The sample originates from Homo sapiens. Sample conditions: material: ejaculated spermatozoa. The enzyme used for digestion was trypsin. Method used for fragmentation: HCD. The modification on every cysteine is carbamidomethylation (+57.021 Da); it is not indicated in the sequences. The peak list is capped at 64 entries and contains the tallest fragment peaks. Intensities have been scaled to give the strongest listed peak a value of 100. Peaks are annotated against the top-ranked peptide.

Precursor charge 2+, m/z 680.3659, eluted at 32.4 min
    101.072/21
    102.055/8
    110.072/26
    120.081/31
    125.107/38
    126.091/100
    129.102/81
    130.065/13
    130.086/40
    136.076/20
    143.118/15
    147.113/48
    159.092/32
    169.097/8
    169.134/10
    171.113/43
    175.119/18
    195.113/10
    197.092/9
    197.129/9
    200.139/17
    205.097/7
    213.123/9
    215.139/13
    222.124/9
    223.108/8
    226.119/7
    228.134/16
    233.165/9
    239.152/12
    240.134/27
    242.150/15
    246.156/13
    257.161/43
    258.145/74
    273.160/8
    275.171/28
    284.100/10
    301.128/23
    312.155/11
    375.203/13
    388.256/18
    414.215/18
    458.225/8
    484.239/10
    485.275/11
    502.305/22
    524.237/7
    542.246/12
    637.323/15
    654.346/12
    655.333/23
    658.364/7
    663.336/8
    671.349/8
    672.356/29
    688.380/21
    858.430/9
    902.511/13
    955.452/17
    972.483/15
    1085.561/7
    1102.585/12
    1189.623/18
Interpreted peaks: 147.11 is y(1) +K | 275.17 is y(2) +Q | 388.26 is y(3) +I | 502.31 is y(4) +N | 688.38 is y(5) +W | 902.51 is y(7) +TL | 1102.59 is y(9) +AE | 1189.62 is y(10) +S | 171.11 is b(1) +[Acetyl]-K | 258.15 is b(2) +S | 458.23 is b(4) +AE | 672.36 is b(6) +TL | 858.43 is b(7) +W | 972.48 is b(8) +N | 1085.56 is b(9) +I | 129.10 is y(1)-18 | 130.09 is y(1)-17 | 257.16 is y(2)-18 | 485.28 is y(4)-17 | 240.13 is b(2)-18 | 312.16 is b(3)-17 | 542.25 is b(5)-17 | 654.35 is b(6)-18 | 655.33 is b(6)-17 | 955.45 is b(8)-17 | 143.12 is a(1) | 197.13 is internal-TL-18 | 200.14 is internal-NI-28 | 215.14 is internal-TL | 228.13 is internal-NI | 242.15 is internal-IQ | 301.13 is internal-WN | 414.22 is internal-LWN | 101.07 is imm. Q | 102.06 is imm. E | 159.09 is imm. W
Best candidate: [Acetyl]-KSAETLWNIQK
Est. probability: 99%
Other candidates: nothing close
Calculated mass: 1358.7194 Da
Explained intensity: 65%
Backbone bonds with an ion: 8 of 10
Source protein: L-lactate dehydrogenase C chain (LDHC, P07864)
Residues: 318-328
Protein's organism: Homo sapiens
Neutral mass: 1358.717 Da
Order not shown by the fragments: A3-E4, T5-L6